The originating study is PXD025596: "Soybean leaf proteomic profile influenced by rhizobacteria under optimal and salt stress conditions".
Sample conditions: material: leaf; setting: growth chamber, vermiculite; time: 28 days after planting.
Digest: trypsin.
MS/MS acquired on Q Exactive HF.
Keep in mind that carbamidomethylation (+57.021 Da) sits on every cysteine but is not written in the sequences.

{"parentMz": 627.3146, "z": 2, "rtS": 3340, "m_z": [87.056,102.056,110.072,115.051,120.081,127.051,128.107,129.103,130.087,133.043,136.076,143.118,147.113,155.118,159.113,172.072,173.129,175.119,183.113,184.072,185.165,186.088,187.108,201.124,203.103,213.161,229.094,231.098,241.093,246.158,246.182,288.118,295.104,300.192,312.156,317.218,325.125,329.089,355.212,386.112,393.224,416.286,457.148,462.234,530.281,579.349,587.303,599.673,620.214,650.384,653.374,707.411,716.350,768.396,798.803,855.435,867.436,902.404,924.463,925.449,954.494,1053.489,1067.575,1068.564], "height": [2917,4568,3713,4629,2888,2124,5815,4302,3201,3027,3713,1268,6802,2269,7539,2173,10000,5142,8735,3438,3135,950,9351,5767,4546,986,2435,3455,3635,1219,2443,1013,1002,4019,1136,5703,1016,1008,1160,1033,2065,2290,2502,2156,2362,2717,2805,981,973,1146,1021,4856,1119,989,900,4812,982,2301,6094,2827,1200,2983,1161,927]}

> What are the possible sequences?
VTEGCGAYVAVK (prob. 99%)

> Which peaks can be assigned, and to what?
y1+ (147.113), y2+ (246.182), y3+ (317.218), y4+ (416.286), y5+ (579.349), y6+ (650.384), y7+ (707.411), y8+ (867.436), y9+ (924.463), y10+ (1053.489), b2+ (201.124), y1-H2O+ (129.103), y1-NH3+ (130.087), y3-NH3+ (300.192), b2-H2O+ (183.113), b3-H2O+ (312.156), a2+ (173.129), TEG internal (288.118), immonium E (102.056), immonium C(cam) (133.043), immonium Y (136.076)

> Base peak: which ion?
The m/z 173.129 peak is a2+, meaning the first 2 residues (VT), charge 1+, minus CO.

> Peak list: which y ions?
y1, y2, y3, y4, y5, y6, y7, y8, y9 and y10.

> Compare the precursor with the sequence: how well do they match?
Referenced to the computed m/z of 627.3134, the error is +2.0 ppm.

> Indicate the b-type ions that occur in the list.
b2.